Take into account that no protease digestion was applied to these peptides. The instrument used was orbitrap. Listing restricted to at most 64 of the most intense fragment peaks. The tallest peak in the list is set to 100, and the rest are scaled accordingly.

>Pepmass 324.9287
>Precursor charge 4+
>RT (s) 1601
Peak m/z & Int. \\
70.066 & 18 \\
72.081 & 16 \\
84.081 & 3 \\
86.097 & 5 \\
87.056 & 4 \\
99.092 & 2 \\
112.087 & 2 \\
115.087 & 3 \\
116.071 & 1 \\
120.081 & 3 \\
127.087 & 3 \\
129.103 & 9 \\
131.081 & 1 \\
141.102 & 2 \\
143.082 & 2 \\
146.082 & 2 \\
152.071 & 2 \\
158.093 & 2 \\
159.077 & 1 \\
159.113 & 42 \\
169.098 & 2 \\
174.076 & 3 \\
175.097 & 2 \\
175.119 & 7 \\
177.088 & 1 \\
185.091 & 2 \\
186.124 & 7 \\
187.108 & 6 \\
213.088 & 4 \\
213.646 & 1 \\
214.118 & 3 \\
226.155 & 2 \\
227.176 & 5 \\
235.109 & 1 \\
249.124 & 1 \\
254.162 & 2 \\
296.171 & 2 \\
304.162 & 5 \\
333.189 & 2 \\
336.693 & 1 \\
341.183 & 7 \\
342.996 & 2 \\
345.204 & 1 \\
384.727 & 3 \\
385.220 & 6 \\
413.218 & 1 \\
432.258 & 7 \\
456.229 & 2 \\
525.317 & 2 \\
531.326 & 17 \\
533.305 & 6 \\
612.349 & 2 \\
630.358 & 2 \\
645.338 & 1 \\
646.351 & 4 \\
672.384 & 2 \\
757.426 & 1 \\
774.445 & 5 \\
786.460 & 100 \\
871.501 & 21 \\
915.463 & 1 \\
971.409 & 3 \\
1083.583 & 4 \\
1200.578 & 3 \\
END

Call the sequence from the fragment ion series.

The precursor, m/z 324.9287 with charge state 4+, has neutral mass 1295.686 Da.

With water plus a proton (19.018) as the starting point, the y ladder from the C-terminus reads:
y1 175.119: +156.101 = R
y2 304.162: +129.043 = E
y3 432.258: +128.096 = K
y4 531.326: +99.068 = V
y5 646.351: +115.025 = D
y6 774.445: +128.094 = K
y7 871.501: +97.056 = P
y9 1083.583: +212.082 = tentatively D + P, order unknown
Final y -> MH+: 213.11 = tentatively G + R, or N + V, order unknown

These steps get as far as <gap 213.11><gap 212.082>PKDVKER, leaving the gaps open.

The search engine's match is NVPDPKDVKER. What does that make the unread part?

NV accounts for the 213.11 gap (calc. 213.111).
PD accounts for the 212.082 gap (calc. 212.080).
Total: 1295.683 Da calculated, 1295.686 Da from the precursor.

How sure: very high
Assigned peaks:
| m/z | ion |
|---|---|
| 175.119 | y1 +R |
| 304.162 | y2 +E |
| 432.258 | y3 +K |
| 531.326 | y4 +V |
| 646.351 | y5 +D |
| 774.445 | y6 +K |
| 871.501 | y7 +P |
| 1083.583 | y9 +PD |
| 214.118 | b2 +NV |
| 158.093 | y1-NH3 |
| 757.426 | y6-NH3 |
| 87.056 | a1 |
| 186.124 | a2 |
| 341.183 | int. DPK |
| 70.066 | Imm-P |
| 72.081 | Imm-V |
| 84.081 | Imm-K-NH3 |
| 112.087 | Imm-R-NH3 |